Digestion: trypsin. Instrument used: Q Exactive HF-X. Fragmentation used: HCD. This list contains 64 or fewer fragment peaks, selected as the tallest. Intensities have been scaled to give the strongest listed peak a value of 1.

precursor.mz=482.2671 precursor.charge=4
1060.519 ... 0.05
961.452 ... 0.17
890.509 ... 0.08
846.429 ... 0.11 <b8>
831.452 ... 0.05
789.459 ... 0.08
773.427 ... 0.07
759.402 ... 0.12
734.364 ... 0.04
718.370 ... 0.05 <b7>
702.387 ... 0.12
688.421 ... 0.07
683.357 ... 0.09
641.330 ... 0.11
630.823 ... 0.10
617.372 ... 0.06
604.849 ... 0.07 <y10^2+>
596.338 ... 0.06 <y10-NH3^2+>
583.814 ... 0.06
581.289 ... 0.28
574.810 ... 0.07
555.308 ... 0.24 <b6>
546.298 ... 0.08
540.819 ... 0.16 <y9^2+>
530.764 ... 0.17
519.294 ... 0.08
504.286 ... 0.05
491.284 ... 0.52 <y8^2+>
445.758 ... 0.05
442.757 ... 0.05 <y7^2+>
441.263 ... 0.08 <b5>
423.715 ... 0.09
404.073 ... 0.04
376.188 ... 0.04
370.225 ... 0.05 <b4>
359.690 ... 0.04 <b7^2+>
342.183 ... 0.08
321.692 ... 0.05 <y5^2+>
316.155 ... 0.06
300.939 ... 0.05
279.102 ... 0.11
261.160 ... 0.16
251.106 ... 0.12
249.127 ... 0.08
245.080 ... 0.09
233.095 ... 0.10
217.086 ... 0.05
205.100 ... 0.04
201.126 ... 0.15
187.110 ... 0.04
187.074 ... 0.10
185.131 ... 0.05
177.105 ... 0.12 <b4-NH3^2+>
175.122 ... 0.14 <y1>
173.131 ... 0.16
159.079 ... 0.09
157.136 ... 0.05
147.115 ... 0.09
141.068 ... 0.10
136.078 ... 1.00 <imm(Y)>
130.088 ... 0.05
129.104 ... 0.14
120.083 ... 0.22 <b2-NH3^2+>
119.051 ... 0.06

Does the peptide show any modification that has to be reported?
No reportable modification.

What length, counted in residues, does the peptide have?
Residues: 17.

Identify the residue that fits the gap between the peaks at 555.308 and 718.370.
The distance between the peaks is 163.062, which fits the residue mass of tyrosine (Y), 163.063.

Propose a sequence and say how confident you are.
RVGGANYQVPIEVRPDR
Match probability: 0.90
Another precursor seems to contribute: ADVTVDYHEIER, charge 3, m/z 482.91; its peaks: b2 187.074, y4 546.298, y5 683.357, y7 961.452, y8 1060.519